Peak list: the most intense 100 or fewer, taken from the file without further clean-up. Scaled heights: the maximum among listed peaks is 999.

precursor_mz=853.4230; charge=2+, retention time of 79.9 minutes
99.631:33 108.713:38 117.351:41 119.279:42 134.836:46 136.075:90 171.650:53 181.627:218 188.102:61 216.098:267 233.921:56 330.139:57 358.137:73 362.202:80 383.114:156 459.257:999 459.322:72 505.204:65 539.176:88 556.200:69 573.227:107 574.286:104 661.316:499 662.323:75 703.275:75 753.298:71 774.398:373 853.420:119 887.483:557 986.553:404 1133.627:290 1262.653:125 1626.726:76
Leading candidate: NTNNEFVLISDPTGGK, probability 0.99
Precursor error: -0.3 ppm | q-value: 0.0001 | Neutral mass: 1704.831 Da | Termini: one end was not made by the enzyme | Residues the ladder does not order: N1-T2, T13-K16
Peak identities: y4 362.202; y5 459.257; y6 574.286; y7 661.316; y8 774.398; y9 887.483; y10 986.553; y11 1133.627; y12 1262.653; b2 216.098; b3 330.139; b5 573.227; b5-NH3 556.200; b6-NH3 703.275; a2 188.102; p++ 853.420; int NNE 358.137; int NNEF 505.204; y7 isotope 662.323

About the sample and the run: Taxonomy: Arabidopsis thaliana. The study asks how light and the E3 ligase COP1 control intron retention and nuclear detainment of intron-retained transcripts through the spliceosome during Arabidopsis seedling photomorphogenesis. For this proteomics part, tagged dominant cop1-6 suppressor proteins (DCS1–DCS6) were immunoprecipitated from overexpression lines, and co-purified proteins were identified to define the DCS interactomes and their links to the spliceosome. Conditions of this sample: genotype: DCS1 overexpression (YFP tag); treatment: immunoprecipitation bait DCS1 (YFP tag). The protein sample was treated with trypsin for digestion. Instrument: Orbitrap Fusion (fragmentation by HCD).